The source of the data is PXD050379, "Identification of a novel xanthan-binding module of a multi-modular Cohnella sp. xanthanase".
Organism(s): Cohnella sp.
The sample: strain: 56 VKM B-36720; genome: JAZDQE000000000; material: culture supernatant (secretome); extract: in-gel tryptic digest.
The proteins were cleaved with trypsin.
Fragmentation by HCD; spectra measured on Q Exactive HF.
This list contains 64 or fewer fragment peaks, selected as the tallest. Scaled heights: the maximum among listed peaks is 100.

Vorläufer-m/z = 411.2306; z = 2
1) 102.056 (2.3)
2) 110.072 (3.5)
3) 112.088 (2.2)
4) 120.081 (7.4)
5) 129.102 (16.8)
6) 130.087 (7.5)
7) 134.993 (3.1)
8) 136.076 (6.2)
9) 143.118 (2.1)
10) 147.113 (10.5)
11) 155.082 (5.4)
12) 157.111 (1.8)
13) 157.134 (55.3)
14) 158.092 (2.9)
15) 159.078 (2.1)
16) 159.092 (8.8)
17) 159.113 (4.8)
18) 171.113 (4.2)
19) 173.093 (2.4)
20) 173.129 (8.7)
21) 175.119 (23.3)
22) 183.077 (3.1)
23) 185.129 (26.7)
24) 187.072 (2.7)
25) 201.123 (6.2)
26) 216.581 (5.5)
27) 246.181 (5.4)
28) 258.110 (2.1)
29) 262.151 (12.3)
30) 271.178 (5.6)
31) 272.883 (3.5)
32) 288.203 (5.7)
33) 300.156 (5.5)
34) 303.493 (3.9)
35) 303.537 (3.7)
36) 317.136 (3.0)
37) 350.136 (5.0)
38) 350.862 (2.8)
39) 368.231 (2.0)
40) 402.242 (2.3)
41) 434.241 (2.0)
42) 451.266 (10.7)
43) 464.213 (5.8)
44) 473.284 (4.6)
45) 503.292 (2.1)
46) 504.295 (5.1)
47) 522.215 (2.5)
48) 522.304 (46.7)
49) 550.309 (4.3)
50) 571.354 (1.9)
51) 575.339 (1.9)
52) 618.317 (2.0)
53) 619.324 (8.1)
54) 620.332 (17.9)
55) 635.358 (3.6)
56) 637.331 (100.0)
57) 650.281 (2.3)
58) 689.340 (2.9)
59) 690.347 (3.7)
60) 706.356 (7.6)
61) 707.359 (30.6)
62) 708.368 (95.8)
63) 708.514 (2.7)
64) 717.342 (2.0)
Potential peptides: {"IADAYIR": "98%"}
Modifications: none
Molecular formula: C37H60N10O11
Theoretical neutral mass: 820.4443 Da
Mass error: +2.9 ppm
Matched intensity: 63%
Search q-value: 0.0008
Peak labels: y5 at 637.331 | y6 at 708.368 | a2 at 157.134 | y4 at 522.304 | b2 at 185.129 | y1 at 175.119 | y3 at 451.266 | y5-18 at 619.324 | Y immonium at 136.076 | y2 at 288.203 | y2-17 at 271.178 | b3 at 300.156 | y4-18 at 504.295 | int. DAY at 350.136 | y1-17 at 158.092 | int. AD at 187.072 | R-17 immonium at 112.088 | int. ADA at 258.110 | int. AD-28 at 159.078 | y3-17 at 434.241